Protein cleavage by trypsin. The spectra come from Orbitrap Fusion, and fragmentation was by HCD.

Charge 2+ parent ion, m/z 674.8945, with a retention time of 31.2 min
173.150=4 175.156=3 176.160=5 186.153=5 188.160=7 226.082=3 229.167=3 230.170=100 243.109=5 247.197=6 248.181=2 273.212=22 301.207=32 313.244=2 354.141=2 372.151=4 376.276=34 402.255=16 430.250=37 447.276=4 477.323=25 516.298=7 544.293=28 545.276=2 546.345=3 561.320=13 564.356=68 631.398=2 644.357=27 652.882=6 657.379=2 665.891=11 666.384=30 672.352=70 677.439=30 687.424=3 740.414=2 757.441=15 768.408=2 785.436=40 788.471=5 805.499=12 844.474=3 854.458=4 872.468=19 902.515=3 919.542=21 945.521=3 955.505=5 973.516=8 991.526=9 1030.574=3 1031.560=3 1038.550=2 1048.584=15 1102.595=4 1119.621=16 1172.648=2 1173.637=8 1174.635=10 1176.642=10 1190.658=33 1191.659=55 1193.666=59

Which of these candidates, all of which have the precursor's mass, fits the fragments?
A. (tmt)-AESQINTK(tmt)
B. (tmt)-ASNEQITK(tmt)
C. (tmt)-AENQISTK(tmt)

C; (tmt)-AENQISTK(tmt). A count of matched b and y ions gives 8 for A, 6 for B and 14 for C.

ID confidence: 0.99
Fragment matches: whole tag = 230.170 | b4 = 672.352 | y3 = 564.356 | b5 = 785.436 | b2 = 430.250 | y1 = 376.276 | b1 = 301.207 | p-NH3²⁺ = 666.384 | y4 = 677.439 | b3 = 544.293 | a4 = 644.357 | y2 = 477.323 | a1 = 273.212 | y6 = 919.542 | b6 = 872.468 | a2 = 402.255 | y7 = 1048.584 | a5 = 757.441 | y5 = 805.499 | p-H2O²⁺ = 665.891 | b7 = 973.516 | a3 = 516.298 | b7-H2O = 955.505 | y5-NH3 = 788.471 | internal-NQ = 243.109 | b6-H2O = 854.458 | internal-ENQ = 372.151 | y6-NH3 = 902.515 | y3-H2O = 546.345 | a7 = 945.521 | a6 = 844.474 | y7-NH3 = 1031.560 | y7-H2O = 1030.574 | internal-ENQ-H2O = 354.141 | b5-NH3 = 768.408